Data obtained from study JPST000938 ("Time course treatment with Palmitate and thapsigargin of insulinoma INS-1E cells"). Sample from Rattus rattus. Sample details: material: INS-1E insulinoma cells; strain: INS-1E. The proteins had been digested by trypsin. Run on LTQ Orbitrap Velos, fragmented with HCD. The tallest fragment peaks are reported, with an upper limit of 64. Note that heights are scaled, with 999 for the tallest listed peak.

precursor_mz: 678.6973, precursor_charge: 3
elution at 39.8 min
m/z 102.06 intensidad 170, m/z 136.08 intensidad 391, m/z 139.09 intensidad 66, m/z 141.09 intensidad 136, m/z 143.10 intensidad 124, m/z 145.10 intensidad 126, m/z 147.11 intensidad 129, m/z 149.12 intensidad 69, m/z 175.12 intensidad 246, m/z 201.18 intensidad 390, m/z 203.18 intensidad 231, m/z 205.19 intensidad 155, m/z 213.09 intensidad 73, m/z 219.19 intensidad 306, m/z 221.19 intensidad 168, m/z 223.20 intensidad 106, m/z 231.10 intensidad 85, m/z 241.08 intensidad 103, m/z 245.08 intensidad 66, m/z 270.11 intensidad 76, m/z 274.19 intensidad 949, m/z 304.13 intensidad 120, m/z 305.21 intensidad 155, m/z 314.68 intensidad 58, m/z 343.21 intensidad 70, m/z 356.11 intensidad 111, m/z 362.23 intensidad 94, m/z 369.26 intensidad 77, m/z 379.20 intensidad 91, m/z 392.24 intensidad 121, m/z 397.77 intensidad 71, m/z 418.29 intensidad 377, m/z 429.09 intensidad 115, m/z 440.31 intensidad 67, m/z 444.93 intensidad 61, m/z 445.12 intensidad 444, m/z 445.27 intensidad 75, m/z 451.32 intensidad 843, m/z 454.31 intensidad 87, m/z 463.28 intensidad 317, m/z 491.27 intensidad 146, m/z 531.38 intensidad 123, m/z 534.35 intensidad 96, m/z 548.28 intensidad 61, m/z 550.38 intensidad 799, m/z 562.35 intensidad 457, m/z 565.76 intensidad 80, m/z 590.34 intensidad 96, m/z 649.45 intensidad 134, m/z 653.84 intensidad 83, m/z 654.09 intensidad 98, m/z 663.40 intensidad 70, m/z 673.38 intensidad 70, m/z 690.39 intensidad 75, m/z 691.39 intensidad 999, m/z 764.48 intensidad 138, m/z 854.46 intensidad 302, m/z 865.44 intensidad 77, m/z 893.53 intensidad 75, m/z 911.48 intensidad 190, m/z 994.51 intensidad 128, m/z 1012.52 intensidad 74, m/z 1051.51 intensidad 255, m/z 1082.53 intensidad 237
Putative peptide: (itraq8)-SAVEYGTEEDVVK(itraq8)
Chance of being right: 99%
Modified residues: an iTRAQ 8-plex tag on the N-terminus and an iTRAQ 8-plex tag on K13
Theoretical neutral mass: 2033.0778 Da
Intensity explained: 48%
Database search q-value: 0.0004
Protein: Neurobeachin (Nbea, A0A8I6AP41)
Observed mass: 2033.070 Da
Assignments:
102.06: immonium E
136.08: immonium Y
213.09: internal TE-H2O
231.10: internal TE
245.08: internal ED
305.21: tag ion
392.24: b1
445.27: b2-H2O
451.32: y1
463.28: b2
534.35: a3
548.28: y12+++
550.38: y2
562.35: b3
649.45: y3
663.40: a4
673.38: b4-H2O
691.39: b4
764.48: y4
854.46: b5
893.53: y5
911.48: b6
994.51: b7-H2O
1012.52: b7